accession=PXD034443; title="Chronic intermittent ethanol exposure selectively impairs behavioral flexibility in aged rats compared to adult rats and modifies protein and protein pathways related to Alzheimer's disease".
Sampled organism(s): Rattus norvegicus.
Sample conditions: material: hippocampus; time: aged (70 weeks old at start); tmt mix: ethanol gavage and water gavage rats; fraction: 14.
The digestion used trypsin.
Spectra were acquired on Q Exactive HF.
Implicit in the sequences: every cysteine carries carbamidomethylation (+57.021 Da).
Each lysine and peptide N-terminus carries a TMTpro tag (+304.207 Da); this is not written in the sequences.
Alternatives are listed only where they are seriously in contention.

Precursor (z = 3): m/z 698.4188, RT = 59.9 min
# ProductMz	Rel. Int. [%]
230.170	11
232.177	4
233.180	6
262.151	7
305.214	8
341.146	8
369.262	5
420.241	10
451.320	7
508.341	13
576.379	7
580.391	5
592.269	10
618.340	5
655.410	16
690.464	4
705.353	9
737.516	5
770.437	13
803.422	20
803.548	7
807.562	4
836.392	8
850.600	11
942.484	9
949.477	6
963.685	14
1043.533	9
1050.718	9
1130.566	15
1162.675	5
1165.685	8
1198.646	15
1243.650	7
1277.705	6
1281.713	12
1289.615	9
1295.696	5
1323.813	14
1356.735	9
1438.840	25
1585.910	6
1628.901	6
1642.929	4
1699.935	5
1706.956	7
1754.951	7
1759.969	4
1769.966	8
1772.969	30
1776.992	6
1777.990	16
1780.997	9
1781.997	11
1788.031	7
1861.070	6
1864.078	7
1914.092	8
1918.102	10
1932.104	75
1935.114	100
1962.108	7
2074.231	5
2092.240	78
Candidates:
- KLLSTGDDFGK 99%
Calculated mass: 2092.2350 Da; Precursor mass error: -0.2 ppm; Bond coverage: 9 of 10; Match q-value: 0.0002; Protein match: Echinoderm microtubule-associated protein-like 1 (Eml1, Q4V8C3); Protein positions: 751-761; Species: Rattus norvegicus; Neutral mass: 2092.235 Da; Order not shown by the fragments: G6-D7
Fragment annotation:
y1: 451.320
y2: 508.341
y3: 655.410
y4: 770.437
y6: 942.484
y7: 1043.533
y8: 1130.566
y9: 1243.650
y10: 1356.735
b1: 737.516
b1 2+: 369.262
b2: 850.600
b3: 963.685
b4: 1050.718
b7: 1323.813
b8: 1438.840
b9: 1585.910
b10: 1642.929
tag ion: 305.214
Likely co-fragmented peptide: DPTGQPGGELMLGGTDSR, 3+, precursor 698.01. Ions: y2 262.151, y6 592.269, b3 618.340, y7 705.353, b5 803.422, y8 836.392, y9 949.477, y13 1289.615